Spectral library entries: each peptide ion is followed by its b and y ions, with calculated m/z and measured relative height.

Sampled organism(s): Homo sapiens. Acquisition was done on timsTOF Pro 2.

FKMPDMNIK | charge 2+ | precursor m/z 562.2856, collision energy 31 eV
276.1707,272 (b2)
374.2398,571 (y3)
407.2112,130 (b3)
505.2803,675 (y4)
619.2908,298 (b5)
717.3600,895 (y6)
848.4005,999 (y7)

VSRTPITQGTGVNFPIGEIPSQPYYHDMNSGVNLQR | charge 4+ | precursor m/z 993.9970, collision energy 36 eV
343.2088,734 (b3)
444.2565,392 (b4)
521.2880,329 (b10(2+))
549.7988,405 (b11(2+))
599.3329,809 (b12(2+))
654.3933,291 (b6)
656.3544,645 (b13(2+))
686.3944,139 (y6)
729.8886,519 (b14(2+))
755.4410,329 (b7)
778.4150,278 (b15(2+))
847.3912,696 (y14(2+))
863.4678,152 (b17(2+))
883.4996,126 (b8)
887.4694,126 (y8)
927.9891,519 (b18(2+))
984.5311,468 (b19(2+))
1003.4629,999 (y17(2+))
1018.5098,607 (y9)
1041.5687,329 (b10)
1060.0049,582 (y18(2+))
1098.5902,658 (b11)
1124.5262,658 (y19(2+))
1133.5367,278 (y10)
1153.0370,253 (y20(2+))
1197.6586,253 (b12)
1209.5790,329 (y21(2+))
1258.1053,139 (y22(2+))
1311.7015,139 (b13)
1331.6395,860 (y23(2+))
1388.6610,139 (y24(2+))
1458.7699,557 (b14)
1466.7059,316 (y26(2+))

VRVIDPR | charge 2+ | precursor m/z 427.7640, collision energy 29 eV
256.1768,183 (b2)
272.1717,999 (y2)
355.2452,179 (b3)
468.3293,260 (b4)
583.3562,885 (b5)
599.3511,158 (y5)

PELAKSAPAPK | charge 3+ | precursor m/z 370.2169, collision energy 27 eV
227.1026,563 (b2)
244.1656,436 (y2)
313.6790,472 (b6(2+))
315.2027,781 (y3)
340.1867,999 (b3)
411.2238,654 (b4)
412.2554,545 (y4)
539.3188,944 (b5)
570.3246,200 (y6)
698.4196,436 (y7)
769.4567,182 (y8)